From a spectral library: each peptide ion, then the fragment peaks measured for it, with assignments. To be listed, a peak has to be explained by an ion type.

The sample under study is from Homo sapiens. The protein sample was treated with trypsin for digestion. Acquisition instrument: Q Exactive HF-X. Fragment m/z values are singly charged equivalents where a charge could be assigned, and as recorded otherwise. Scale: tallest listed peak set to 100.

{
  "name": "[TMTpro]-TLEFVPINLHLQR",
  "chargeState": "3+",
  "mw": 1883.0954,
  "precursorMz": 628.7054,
  "ms2": [[110.0717, 24, "immonium H"], [120.0811, 81, "immonium F"], [175.1194, 14, "y1"], [305.2146, 13, "intact tag"], [325.1871, 10, "internal PIN"], [365.1960, 5, "internal NLH"], [406.2631, 12, "b1"], [416.2644, 6, "y3"], [519.3471, 13, "b2"], [553.3206, 11, "y4"], [620.3946, 6, "a3"], [648.3900, 100, "b3"], [767.4626, 8, "a4"], [780.4484, 29, "y6"], [795.4580, 63, "b4"], [893.5333, 7, "y7"], [894.5282, 23, "b5"], [990.5863, 39, "y8"], [991.5875, 61, "b6"]]
}
Assignment confidence: 0.99

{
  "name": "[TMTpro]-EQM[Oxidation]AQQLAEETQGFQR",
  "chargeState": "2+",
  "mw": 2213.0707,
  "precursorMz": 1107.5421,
  "ms2": [[175.1190, 79, "y1"], [305.2133, 45, "intact tag"], [406.2620, 34, "a1"], [434.2567, 100, "b1"], [534.3215, 24, "a2"], [562.3150, 40, "b2"], [736.3734, 53, "y6"], [844.4493, 34, "b5-64"], [865.4161, 58, "y7"], [972.5065, 37, "b6-64"], [994.4593, 37, "y8"], [1065.4948, 63, "y9"], [1085.5885, 27, "b7-64"], [1178.5798, 54, "y10"], [1306.6346, 39, "y11"], [1434.6945, 38, "y12"], [1505.7250, 53, "y13"], [1588.7719, 38, "y14-64"], [2214.0757, 50, "precursor"]]
}
Assignment confidence: 0.99

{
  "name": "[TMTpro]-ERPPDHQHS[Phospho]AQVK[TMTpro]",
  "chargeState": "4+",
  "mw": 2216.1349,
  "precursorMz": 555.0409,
  "ms2": [[110.0716, 69, "immonium H"], [295.6825, 9, "b2(2+)"], [305.2146, 12, "intact tag"], [451.3199, 77, "y1"], [478.2848, 11, "y6-98(2+)"], [550.3888, 52, "y2"], [661.4208, 9, "y3-17"], [678.4483, 10, "y3"], [899.4904, 100, "b5"], [1036.5493, 33, "b6"], [1136.6133, 19, "a7"], [1164.6075, 69, "b7"], [1273.6733, 27, "a8"], [1301.6666, 11, "b8"], [1370.6865, 89, "b9-98"], [1441.7253, 58, "b10-98"], [1569.7830, 50, "b11-98"]]
}
Assignment confidence: 0.99

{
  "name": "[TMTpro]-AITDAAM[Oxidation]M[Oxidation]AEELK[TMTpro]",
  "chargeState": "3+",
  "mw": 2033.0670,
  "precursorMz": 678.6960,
  "ms2": [[191.0849, 5, "internal AM[Oxidation]-28"], [201.0874, 4, "internal AE"], [219.0798, 9, "internal AM[Oxidation]"], [295.0781, 9, "internal M[Oxidation]M[Oxidation]"], [305.2147, 9, "intact tag"], [348.1224, 5, "internal M[Oxidation]AE"], [366.1153, 6, "internal AM[Oxidation]M[Oxidation]"], [376.2516, 13, "b1"], [451.3202, 69, "y1"], [489.3360, 23, "b2"], [564.4047, 28, "y2"], [590.3839, 7, "b3"], [675.4360, 7, "y3-18"], [693.4473, 28, "y3"], [705.4102, 53, "b4"], [748.4552, 6, "a5"], [776.4481, 100, "b5"], [804.4802, 6, "y4-18"], [819.4873, 6, "a6"], [822.4895, 16, "y4"], [829.4738, 5, "b6-18"], [847.4849, 100, "b6"], [893.5273, 9, "y5"], [994.5210, 13, "b7"]]
}
Assignment confidence: 0.99

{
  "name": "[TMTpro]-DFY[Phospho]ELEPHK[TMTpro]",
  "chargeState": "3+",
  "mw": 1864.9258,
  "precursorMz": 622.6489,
  "ms2": [[110.0716, 50, "immonium H"], [120.0810, 25, "immonium F"], [136.0757, 7, "immonium Y"], [207.1240, 13, "internal PH-28"], [216.0416, 20, "immonium Y(ph)"], [235.1189, 27, "internal PH"], [305.2139, 27, "intact tag"], [420.2407, 23, "b1"], [451.3199, 100, "y1"], [520.1488, 8, "internal FY[Phospho]E"], [567.3106, 26, "b2"], [588.3788, 83, "y2"], [685.4319, 88, "y3"], [810.3397, 19, "b3"], [911.3883, 10, "a4"], [939.3821, 57, "b4"], [1052.4648, 14, "b5"], [1181.5084, 15, "b6"]]
}
Assignment confidence: 0.99